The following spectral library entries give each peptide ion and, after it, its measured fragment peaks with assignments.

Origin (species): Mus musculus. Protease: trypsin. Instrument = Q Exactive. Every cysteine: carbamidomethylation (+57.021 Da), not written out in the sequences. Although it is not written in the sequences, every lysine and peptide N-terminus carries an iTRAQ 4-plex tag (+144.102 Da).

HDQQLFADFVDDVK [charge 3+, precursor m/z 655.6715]
101.071(8.88) imm(Q)
102.055(8.14)
104.053(7.00)
110.071(21.97) imm(H)
120.081(100.00) imm(F)
136.076(35.40)
145.108(24.87) whole tag
159.092(13.16)
175.119(44.60)
176.092(11.59)
178.198(8.78)
185.165(7.56)
197.128(7.12)
199.072(6.74)
213.087(11.79)
215.139(10.24)
217.081(7.95)
219.113(7.14)
219.150(7.13)
227.103(18.04)
228.182(7.21)
235.108(10.68)
244.178(14.70)
263.102(7.76)
271.643(10.03)
282.155(18.29)
291.214(82.96) y1
304.161(57.32)
313.162(8.59)
327.159(37.94) b4++
334.140(13.10) int. FAD
346.678(21.92)
357.261(13.71)
361.187(9.42)
369.704(8.60)
374.157(9.05)
381.129(12.82)
383.702(20.52) b5++
389.221(7.19) int. QLF
390.283(69.78) y2
397.094(8.22)
397.195(8.51) b2
398.166(9.55)
403.220(10.98)
410.115(8.47)
413.182(14.33)
419.191(6.99)
433.250(11.06)
444.142(10.05)
459.760(7.88)
470.273(29.88)
470.347(7.29)
474.269(11.43)
476.267(14.75)
498.259(11.13)
505.310(16.19) y3
507.287(7.02)
524.250(10.91)
525.255(17.08) b3
534.269(7.40)
541.346(8.71)
542.279(9.78)
543.327(8.27)
551.751(19.90)
552.244(36.96)
563.307(10.63)
589.296(7.12)
592.343(7.16)
604.305(11.33)
614.365(8.05)
618.323(6.67)
620.338(42.09) y4
637.335(14.77)
646.372(25.29)
653.313(53.96) b4
664.307(8.66)
665.324(42.36)
676.343(7.65)
690.343(12.05)
692.348(31.86)
719.405(16.36) y5
738.400(7.30) a5
755.407(7.98)
759.418(16.09)
761.400(11.58)
766.398(47.63) b5
778.402(10.43)
803.428(17.49)
805.431(20.34)
848.435(14.67)
866.473(12.71) y6
891.398(12.29)
913.468(13.24) b6
919.461(20.28)
951.458(6.95)
981.499(11.87) y7
1048.514(11.44)
1062.485(7.75)
1076.570(8.29)
1099.528(16.67) b8
Probability: 0.99

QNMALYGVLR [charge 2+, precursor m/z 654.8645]
101.071(5.05) imm(Q)
110.071(24.87)
120.081(31.54)
133.061(5.81)
136.076(31.69) imm(Y)
136.087(4.57)
145.108(70.92) whole tag
156.077(5.22)
158.092(9.38) y1-NH3
159.092(6.44)
163.118(7.62)
175.119(63.08) y1
215.139(4.19)
218.162(4.03)
227.103(4.45)
228.183(5.24)
230.198(18.66)
233.165(5.02)
241.082(4.13)
245.172(11.35) a1
246.090(3.77)
246.156(6.88)
258.193(41.19)
271.177(15.15) y2-NH3
272.171(13.69)
273.168(21.04) b1
288.203(6.99) y2
291.215(29.54)
317.127(6.58) int. NMA
320.160(4.06) int. YGV
348.236(10.69)
359.242(8.84)
375.200(5.39)
387.210(15.99) b2
394.264(3.84)
402.246(6.50)
405.257(7.94)
421.257(6.28)
422.259(13.90)
428.160(6.40)
428.273(11.80)
429.302(3.80)
430.211(3.81) int. NMAL
430.243(7.14)
432.204(4.56)
434.252(13.24)
444.293(8.27) y4
445.185(5.71)
445.335(6.32)
450.212(6.80)
456.258(3.81)
472.325(4.45)
473.328(8.54)
474.268(10.65)
479.281(4.59)
490.256(13.88) a3
495.313(4.35)
504.294(7.90)
505.298(22.40)
507.281(4.94)
518.252(19.88) b3
523.307(10.81)
524.830(3.94)
525.331(5.35)
531.272(8.27)
538.827(7.40)
539.327(8.29)
541.314(5.72)
546.302(3.99)
549.282(8.50)
561.292(4.01) a4
569.320(4.50)
589.289(28.50) b4
595.370(3.69)
597.318(7.35)
607.357(14.88) y5
634.049(4.16)
636.393(11.34)
646.352(21.50) p-NH3++
696.356(5.34)
702.374(18.99) b5
710.431(6.25)
720.440(14.88) y6
791.479(32.85) y7
828.985(5.06)
865.432(5.40) b6
895.511(5.04)
905.433(4.50) b7-NH3
920.558(4.09)
922.441(5.20)
922.518(15.67) y8
1019.533(7.15) y9-NH3
1021.527(3.77) b8
1036.562(57.46) y9
1047.531(3.92)
1146.625(13.12)
1147.596(21.46)
1164.619(100.00)
1175.589(5.79)
1201.654(5.60)
Probability: 0.99

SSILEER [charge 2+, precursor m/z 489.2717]
102.055(3.88) imm(E)
110.071(40.15)
112.087(5.95) imm(R-NH3)
120.081(7.59)
136.076(7.10)
144.106(6.29)
145.108(35.78) whole tag
145.114(6.49)
158.092(21.96) y1-NH3
163.119(22.06)
173.128(3.63)
175.119(79.75) y1
201.124(6.01)
202.130(3.62)
204.146(7.99) a1
207.138(13.11)
218.162(7.99)
230.114(3.62)
230.198(4.47)
232.141(13.55) b1
243.134(4.73)
244.177(3.39)
246.157(7.32)
250.659(5.44)
253.093(6.27)
258.193(7.65)
269.124(7.46)
270.144(7.87)
271.176(6.94)
276.166(7.59)
277.145(4.99)
278.175(19.64)
282.168(7.38)
287.135(8.08) y2-NH3
288.155(5.54)
288.203(83.19)
289.163(9.31)
291.215(40.89)
304.161(40.65) y2
305.140(7.63)
308.173(5.43)
319.173(12.76) b2
328.197(4.16)
333.189(7.42)
349.212(5.20)
373.221(29.73)
374.252(8.93)
388.268(6.17)
396.710(3.42)
398.167(5.99)
400.985(3.90)
401.240(3.81)
402.247(13.95)
404.263(12.22) a3
404.300(16.05)
414.247(5.63) b3-H2O
418.278(5.92)
429.235(10.07)
432.257(23.96) b3
433.204(3.42) y3
444.295(3.94)
446.273(7.09)
448.251(3.51)
472.289(10.18)
475.336(9.88)
480.269(4.01) p-H2O++
480.311(4.48)
485.285(6.98)
503.298(4.08)
505.348(4.76)
517.347(3.40) a4
528.305(9.97)
529.270(4.33)
545.342(13.06) b4
546.289(10.27) y4
547.322(11.99)
556.321(5.99)
559.320(11.40)
574.332(13.15)
576.384(12.17)
599.343(17.62)
646.389(8.98) a5
655.354(14.98)
659.372(6.09) y5
672.412(4.12)
674.385(9.88) b5
683.349(12.85)
689.359(18.30)
701.394(6.17)
731.406(12.31)
746.406(26.30) y6
776.501(3.79)
788.423(3.47)
803.430(4.40) b6
814.437(3.53)
815.427(9.90)
832.448(55.17)
833.440(100.00)
833.523(16.27)
835.435(5.20)
Probability: 0.99

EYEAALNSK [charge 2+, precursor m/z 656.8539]
110.071(16.70)
120.080(4.70)
136.076(22.25) imm(Y)
138.055(5.45)
145.108(77.72) whole tag
158.092(7.95)
163.119(6.77)
175.119(36.19)
178.053(4.73)
178.210(8.42)
185.092(6.56)
188.150(20.20)
201.086(4.29) int. EA
226.118(4.57)
228.182(13.40)
246.156(59.81) a1
246.192(4.81)
249.159(7.49)
258.193(4.57)
260.136(51.21)
265.118(5.99) int. YE-CO
272.123(5.77) int. EAA
272.171(10.40)
273.168(8.27)
274.151(81.19) b1
291.214(100.00) y1
293.113(10.79) int. YE
301.198(4.40)
308.172(6.30)
341.181(4.73)
360.236(11.61) y2-H2O
362.251(5.09)
364.149(10.19) int. YEA
378.247(81.63) y2
388.194(14.10)
391.176(6.54)
392.261(14.58)
404.144(5.08)
408.236(9.47)
409.220(6.90) a2
423.199(6.71)
424.200(9.49)
435.186(8.12) int. YEAA
436.232(17.44)
437.214(31.38) b2
448.198(41.74)
449.283(15.25)
450.192(9.74)
458.237(5.25)
473.284(4.86)
474.282(5.04) y3-H2O
475.182(4.40)
475.264(15.08) y3-NH3
488.182(5.03)
492.290(70.64) y3
501.279(10.90)
507.268(8.92)
509.290(5.11)
518.306(9.03)
521.284(4.55)
533.286(19.41)
535.279(4.56)
536.316(73.74)
538.263(18.47) a3
557.272(17.16)
561.282(26.55)
566.258(69.83) b3
588.347(6.77) y4-NH3
596.334(4.36)
605.375(54.31) y4
609.304(6.53) a4
625.303(4.41)
629.338(5.15)
634.324(4.84)
635.320(6.95)
637.295(66.17) b4
647.848(7.17) p-H2O++
648.337(4.89) p-NH3++
651.343(38.55)
676.411(45.03) y5
686.360(4.78)
708.333(55.43) b5
730.425(6.87) y6-NH3
747.449(41.90) y6
750.413(10.40)
776.379(4.73)
821.417(7.48) b6
858.482(8.57) y7-H2O
859.472(6.15) y7-NH3
876.490(28.48) y7
892.441(4.92)
921.523(6.01)
935.465(4.86) b7
1022.527(8.49) y8-NH3
1039.555(32.90) y8
1052.563(8.02)
1089.536(6.52)
1150.574(11.20)
1167.596(9.82)
1168.599(44.54)
Probability: 0.99

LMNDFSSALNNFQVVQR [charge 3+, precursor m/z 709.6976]
101.071(1.99) imm(Q)
110.071(1.98)
120.081(46.95) imm(F)
130.065(2.75)
136.076(3.73)
145.109(7.51) whole tag
157.061(2.29)
157.133(3.63) int. AL-CO
158.092(3.16) y1-NH3
159.092(5.86)
175.119(27.37) y1
183.113(2.47)
184.072(2.93)
185.129(2.19) int. AL
200.139(2.04) int. LN-CO
212.067(2.94)
217.097(2.36) int. FS-H2O
228.098(3.06)
228.134(8.83) int. LN
229.093(5.75) int. NN
230.077(2.08) int. ND
230.198(3.23) a1
234.124(3.43) int. NF-CO
235.107(1.96) int. FS
258.193(9.81) b1
262.119(2.14) int. NF
268.140(2.65)
269.125(3.11)
276.134(5.45) int. FQ
286.151(9.63) y2-NH3
291.215(4.56)
303.177(15.78) y2
309.655(2.66)
314.114(2.85)
315.216(2.06)
325.150(2.17)
359.135(2.72)
368.192(2.05)
369.193(3.61)
375.202(2.99) int. FQV
376.161(5.20) int. NNF
383.190(3.88)
385.220(4.34) y3-NH3
389.234(7.21) b2
390.177(4.00) int. NFQ
402.246(25.15) y3
417.700(4.06)
426.706(2.43)
427.197(2.24)
452.211(5.71)
461.217(3.34)
472.218(2.32)
475.283(2.10) a3
484.288(2.80) y4-NH3
487.194(2.74)
489.245(2.85) int. LNNF
496.736(2.65)
500.265(3.34)
501.315(24.69) y4
503.276(15.10) b3
504.223(2.46) int. NNFQ
593.255(9.43)
601.278(3.45) b4-NH3
611.363(3.79)
612.347(7.93) y5-NH3
617.304(3.85)
618.304(100.00) b4
629.373(30.83) y5
632.314(2.69)
639.357(2.28)
703.353(5.68)
724.296(5.35)
729.354(2.20)
737.378(7.32) a5
765.373(24.35) b5
776.442(24.34) y6
786.427(3.19)
816.442(3.75)
828.458(6.00)
834.394(18.01) b6-H2O
837.377(2.01)
852.404(12.30) b6
856.431(2.46)
873.459(5.69) y7-NH3
887.475(3.40)
890.485(19.92) y7
903.415(12.65)
911.442(2.10) a7
921.426(27.49) b7-H2O
939.435(9.41) b7
970.476(2.69)
987.501(15.27) y8-NH3
992.463(18.07) b8-H2O
1004.527(33.13) y8
1010.474(10.22) b8
1015.497(6.46)
1100.586(4.55) y9-NH3
1117.612(7.22) y9
1123.558(3.06) b9
1128.578(2.56)
Probability: 0.99

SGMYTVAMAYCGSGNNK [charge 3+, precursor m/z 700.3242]
104.053(17.47) imm(M)
110.071(17.87)
120.081(6.26)
127.050(3.01)
133.043(14.04) imm(C(cam))
136.076(66.31) imm(Y)
145.108(24.65) whole tag
156.077(2.61)
159.091(5.58)
163.119(4.81)
175.090(5.60) int. AM-CO
175.119(11.70)
181.097(12.63)
203.085(6.24) int. AM
207.113(8.63) int. AY-CO
218.060(3.82) int. CG
228.182(12.54)
230.198(3.32)
232.141(3.32) b1
233.092(2.76)
235.107(3.08) int. AY
258.194(4.96)
259.152(3.12)
273.168(3.11)
274.121(2.87) int. AMA
282.145(3.93)
288.203(5.22)
289.162(3.72) b2
291.215(45.63) y1
300.156(4.06)
305.091(3.41) int. CGS
319.657(2.79)
324.101(4.88) int. YC
333.655(10.49)
342.661(4.50)
362.252(3.13)
369.174(4.10)
382.186(3.03)
383.190(21.84)
388.231(7.13) y2-NH3
392.197(7.74)
402.244(4.26)
404.299(3.20)
405.257(25.51) y2
420.203(23.16) b3
420.258(2.61)
427.713(13.37)
473.284(5.58)
485.248(8.13)
498.219(2.75)
502.278(4.48) y3-NH3
516.326(8.59)
518.343(3.13)
519.301(8.67) y3
520.323(5.21)
537.244(4.41)
549.316(4.77)
555.271(13.16) a4
559.296(4.94) y4-NH3
570.252(3.59)
572.314(4.06)
576.322(24.76) y4
583.267(32.18) b4
631.353(3.35)
640.285(11.11)
646.325(4.13) y5-NH3
656.319(3.51) a5
663.355(19.34) y5
664.298(3.19)
665.303(3.60)
666.304(68.12) b5-H2O
683.316(3.05)
684.314(52.88) b5
702.360(4.08) y6-H2O
703.349(12.28) y6-NH3
720.376(53.08) y6
737.376(2.78)
739.354(5.56)
755.387(6.48) a6
765.373(28.34) b6-H2O
781.379(3.09)
782.388(4.32)
783.383(54.54) b6
836.407(3.55) b7-H2O
852.413(5.04)
854.420(100.00) b7
862.393(4.33) y7-H2O
863.379(12.85) y7-NH3
875.477(5.21)
880.407(32.81) y7
957.464(2.82) a8
985.460(15.66) b8
1026.441(4.68) y8-NH3
1043.468(16.81) y8
1056.497(10.63) b9
1068.587(3.36)
1097.478(2.79) y9-NH3
1114.509(7.64) y9
1142.604(3.66)
1254.669(6.48)
Probability: 0.99